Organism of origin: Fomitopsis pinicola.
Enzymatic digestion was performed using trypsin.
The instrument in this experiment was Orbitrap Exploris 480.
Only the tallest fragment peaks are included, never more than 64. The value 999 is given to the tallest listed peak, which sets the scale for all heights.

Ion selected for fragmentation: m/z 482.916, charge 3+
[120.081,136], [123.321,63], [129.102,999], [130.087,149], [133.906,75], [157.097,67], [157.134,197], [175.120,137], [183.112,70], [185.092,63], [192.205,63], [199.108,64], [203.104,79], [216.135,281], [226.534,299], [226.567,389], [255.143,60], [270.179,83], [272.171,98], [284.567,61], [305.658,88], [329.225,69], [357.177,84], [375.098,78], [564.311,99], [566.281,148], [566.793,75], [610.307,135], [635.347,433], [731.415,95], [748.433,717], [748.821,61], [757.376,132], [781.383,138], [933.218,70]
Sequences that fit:
* TTLSSSLFHNSPR - secure
Formula: C62H99N19O21; Matched intensity: 18%; Cleavages seen: 6 of 12; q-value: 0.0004; Observed mass: 1445.726 Da; Order not shown by the fragments: S4-L7, H9-S11
Assignments:
  120.081 immonium F
  175.120 y(1)
  185.092 b(2)-H2O
  203.104 b(2)
  255.143 y(2)-NH3
  272.171 y(2)
  305.658 y(5)^2+
  566.281 y(10)^2+
  610.307 y(5)
  757.376 y(6)